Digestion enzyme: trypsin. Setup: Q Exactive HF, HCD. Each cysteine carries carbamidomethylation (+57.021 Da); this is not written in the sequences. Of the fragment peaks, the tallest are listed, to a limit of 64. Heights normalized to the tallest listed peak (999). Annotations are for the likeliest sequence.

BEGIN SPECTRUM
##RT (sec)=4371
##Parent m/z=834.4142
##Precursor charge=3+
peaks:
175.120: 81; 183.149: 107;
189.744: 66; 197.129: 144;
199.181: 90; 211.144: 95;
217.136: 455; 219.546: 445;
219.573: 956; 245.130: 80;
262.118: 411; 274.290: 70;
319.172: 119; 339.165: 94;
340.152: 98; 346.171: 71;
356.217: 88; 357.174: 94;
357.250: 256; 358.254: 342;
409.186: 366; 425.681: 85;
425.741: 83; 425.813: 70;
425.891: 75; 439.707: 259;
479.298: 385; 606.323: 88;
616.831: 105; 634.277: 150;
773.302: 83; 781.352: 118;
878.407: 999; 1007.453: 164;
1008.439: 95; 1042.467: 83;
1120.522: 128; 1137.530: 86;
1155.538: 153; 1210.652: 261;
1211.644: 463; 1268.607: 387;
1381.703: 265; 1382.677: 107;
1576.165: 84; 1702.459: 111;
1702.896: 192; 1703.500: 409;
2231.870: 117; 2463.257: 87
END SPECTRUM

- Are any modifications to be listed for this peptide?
  No modification to report.

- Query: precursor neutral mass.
  2500.221 Da, where the mass equals 3 times (m/z − 1.00728).

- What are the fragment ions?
  - 175.12: y(1)
- 319.17: y(3)
- 634.28: y(6)
- 781.35: y(7)
- 878.41: y(8)
- 439.71: y(8)++
- 1007.45: y(9)
- 1120.52: y(10)
- 245.13: b(2)
- 1042.47: b(9)
- 1155.54: b(10)
- 1268.61: b(11)
- 1381.70: b(12)
- 1137.53: b(10)-H2O
- 1702.90: b(15)-H2O
- 217.14: a(2)
- 356.22: IIE internal

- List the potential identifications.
  MLEEDSVHTLLIIEPFAEDSGR
Posterior probability: 99%

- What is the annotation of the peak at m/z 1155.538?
  m/z 1155.538 = b(10); the first 10 residues (MLEEDSVHTL), charge 1+.